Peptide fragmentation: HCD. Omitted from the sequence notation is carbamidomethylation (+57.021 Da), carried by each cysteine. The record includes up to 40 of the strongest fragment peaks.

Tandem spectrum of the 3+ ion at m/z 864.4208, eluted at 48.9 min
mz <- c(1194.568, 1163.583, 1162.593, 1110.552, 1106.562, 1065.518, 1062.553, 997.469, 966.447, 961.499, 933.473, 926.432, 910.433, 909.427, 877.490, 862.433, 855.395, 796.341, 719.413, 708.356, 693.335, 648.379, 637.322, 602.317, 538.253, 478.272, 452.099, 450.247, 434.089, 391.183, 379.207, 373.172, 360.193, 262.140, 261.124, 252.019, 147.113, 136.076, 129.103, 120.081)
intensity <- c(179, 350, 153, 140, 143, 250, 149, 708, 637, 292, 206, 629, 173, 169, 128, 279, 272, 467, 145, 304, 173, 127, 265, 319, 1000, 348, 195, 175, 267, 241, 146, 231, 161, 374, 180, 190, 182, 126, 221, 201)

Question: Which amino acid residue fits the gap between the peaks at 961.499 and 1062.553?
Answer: Gap: 101.054 | Match: threonine (T) | Residue mass: 101.048

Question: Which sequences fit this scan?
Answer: GSTDKLPYVTMGSGSLAAM(ox)AVFEDK [very strong, 99%]

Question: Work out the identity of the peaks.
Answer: 147.113 is y1, 262.140 is y2, 391.183 is y3, 538.253 is y4, 637.322 is y5, 708.356 is y6, 855.395 is y7, 926.432 is y8, 997.469 is y9, 1110.552 is y10, 602.317 is b6, 862.433 is b8, 961.499 is b9, 1062.553 is b10, 129.103 is y1-H2O, 373.172 is y3-H2O, 933.473 is y9-CH4SO, 261.124 is PY internal, 360.193 is PYV internal, 120.081 is imm F, 136.076 is imm Y